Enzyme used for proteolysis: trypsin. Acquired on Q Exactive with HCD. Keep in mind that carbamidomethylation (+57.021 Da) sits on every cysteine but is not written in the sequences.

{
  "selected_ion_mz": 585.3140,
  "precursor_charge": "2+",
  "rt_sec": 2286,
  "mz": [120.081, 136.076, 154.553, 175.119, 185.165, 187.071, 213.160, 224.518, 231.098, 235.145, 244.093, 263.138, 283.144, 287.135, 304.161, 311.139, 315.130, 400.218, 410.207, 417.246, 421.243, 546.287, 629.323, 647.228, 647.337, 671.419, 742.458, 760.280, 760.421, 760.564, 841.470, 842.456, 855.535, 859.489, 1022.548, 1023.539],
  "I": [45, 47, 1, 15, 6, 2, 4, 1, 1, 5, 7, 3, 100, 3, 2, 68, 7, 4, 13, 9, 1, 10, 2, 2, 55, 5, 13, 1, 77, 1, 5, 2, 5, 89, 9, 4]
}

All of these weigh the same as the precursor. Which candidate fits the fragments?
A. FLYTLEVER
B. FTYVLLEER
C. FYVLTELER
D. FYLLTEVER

Choose C, FYVLTELER.

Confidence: secure, 99%
What each peak is: imm(F) = 120.081; imm(Y) = 136.076; y(1) = 175.119; int(VL-CO) = 185.165; int(VL) = 213.160; int(TE) = 231.098; int(YV-CO) = 235.145; int(YV) = 263.138; a(2) = 283.144; y(2)-NH3 = 287.135; y(2) = 304.161; b(2) = 311.139; y(3)-NH3 = 400.218; b(3) = 410.207; y(3) = 417.246; y(7)-H2O^2 = 421.243; y(4) = 546.287; y(5)-H2O = 629.323; y(5) = 647.337; y(6) = 760.421; y(7)-NH3 = 842.456; y(7) = 859.489; y(8) = 1022.548